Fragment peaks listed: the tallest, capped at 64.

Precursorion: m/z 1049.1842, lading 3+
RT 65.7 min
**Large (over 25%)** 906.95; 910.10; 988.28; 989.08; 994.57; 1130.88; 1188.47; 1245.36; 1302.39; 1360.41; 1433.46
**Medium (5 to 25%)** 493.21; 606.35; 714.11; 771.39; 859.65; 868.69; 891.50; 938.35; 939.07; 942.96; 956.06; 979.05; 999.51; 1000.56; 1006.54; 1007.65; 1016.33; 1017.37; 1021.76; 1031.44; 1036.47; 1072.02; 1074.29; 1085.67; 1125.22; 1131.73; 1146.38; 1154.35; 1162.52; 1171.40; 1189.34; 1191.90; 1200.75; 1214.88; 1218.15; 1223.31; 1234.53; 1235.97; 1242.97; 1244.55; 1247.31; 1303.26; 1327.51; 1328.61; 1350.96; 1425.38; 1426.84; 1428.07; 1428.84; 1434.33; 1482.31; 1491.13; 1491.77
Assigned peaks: {"771.39": "y(6)", "999.51": "y(8) +ID", "1171.40": "y(10) +GD", "1327.51": "y(12) +GV", "1031.44": "y(18)^2+", "1146.38": "y(20)^2+ +DD", "1085.67": "b(9)", "1200.75": "b(10) +D", "1426.84": "b(12) +LL", "714.11": "b(12)^2+", "859.65": "b(14)^2+ +KY", "910.10": "b(15)^2+ +T", "988.28": "b(17)^2+ +GV", "1074.29": "b(19)^2+ +GD", "1130.88": "b(20)^2+ +I", "1188.47": "b(21)^2+ +D", "1244.55": "b(22)^2+ +I", "1302.39": "b(23)^2+ +D", "868.69": "b(23)^3+", "906.95": "b(24)^3+ +D", "1433.46": "b(25)^2+ +F", "956.06": "b(25)^3+", "1491.13": "b(26)^2+ +D", "994.57": "b(26)^3+", "979.05": "b(17)-H2O^2+", "1328.61": "y(12) 13C"}
Peptide matches:
#1 (pyro)-QIKNFKLDDDLLKYTGVGDIDIDDFDF | 0.99
PTMs: cyclisation to pyroglutamate on the N-terminus
Formula: C144H213N31O48
Theoretical neutral mass: 3144.5179 Da
Precursor error: +4.1 ppm
Intensity explained: 59%
Protein: Transcription termination/antitermination protein NusA (nusA, Q4A7E0)
Observed mass: 3144.531 Da
Order not fixed by the main ion series: Q1-L7, K13-Y14, G16-V17, G18-D19

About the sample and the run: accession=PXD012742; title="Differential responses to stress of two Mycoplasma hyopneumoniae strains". The study covers Mesomycoplasma hyopneumoniae J and Mesomycoplasma hyopneumoniae 7448. Conditions of this sample: strain: 7448; treatment: control (no stress). Protease used: trypsin. Instrument used: LTQ Orbitrap Elite. Fragmentation used: CID. Fragment tolerance: 0.5 m/z.